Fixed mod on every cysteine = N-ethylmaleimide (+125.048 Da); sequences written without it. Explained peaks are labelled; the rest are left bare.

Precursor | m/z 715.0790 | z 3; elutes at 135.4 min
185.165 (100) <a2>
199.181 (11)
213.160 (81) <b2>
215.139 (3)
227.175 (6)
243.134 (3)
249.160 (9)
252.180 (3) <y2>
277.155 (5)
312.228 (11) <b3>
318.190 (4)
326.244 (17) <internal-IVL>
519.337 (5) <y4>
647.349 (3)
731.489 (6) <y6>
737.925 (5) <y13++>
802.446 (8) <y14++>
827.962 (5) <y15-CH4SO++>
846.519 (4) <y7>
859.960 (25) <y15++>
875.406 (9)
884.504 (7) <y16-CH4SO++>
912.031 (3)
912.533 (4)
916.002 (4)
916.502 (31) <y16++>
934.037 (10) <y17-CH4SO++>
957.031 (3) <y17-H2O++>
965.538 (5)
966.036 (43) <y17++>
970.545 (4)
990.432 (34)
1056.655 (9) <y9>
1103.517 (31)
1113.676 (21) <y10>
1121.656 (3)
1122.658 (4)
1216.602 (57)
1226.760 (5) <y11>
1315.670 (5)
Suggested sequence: VIVLDETM(+15.99)IGPLDLVTR(+10.01)PK(+8.01)
Probability: 0.99
Elemental formula: C83[13C]12H165N17[15N]6O29S | Calculated monoisotopic mass: 2142.2089 Da | Precursor mass error: +2.9 ppm | Matched intensity: 66% | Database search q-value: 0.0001 | From protein: Vacuolar protein sorting-associated protein 33A (car, Q9Y1I2) | Protein's organism: Drosophila melanogaster | Neutral mass: 2142.215 Da | Order taken from the database: V1-I2, T7-M8, P11-L12, L14-V15, T16-R17, P18-K19

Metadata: The sample material stems from Drosophila melanogaster. Conditions of this sample: strain: S2R+; material: cells; silac mix: Hakai knockdown (heavy) vs lacZ control knockdown (light), forward. Peptides were produced with trypsin as the protease. Fragmentation: HCD; instrument: Q Exactive Plus.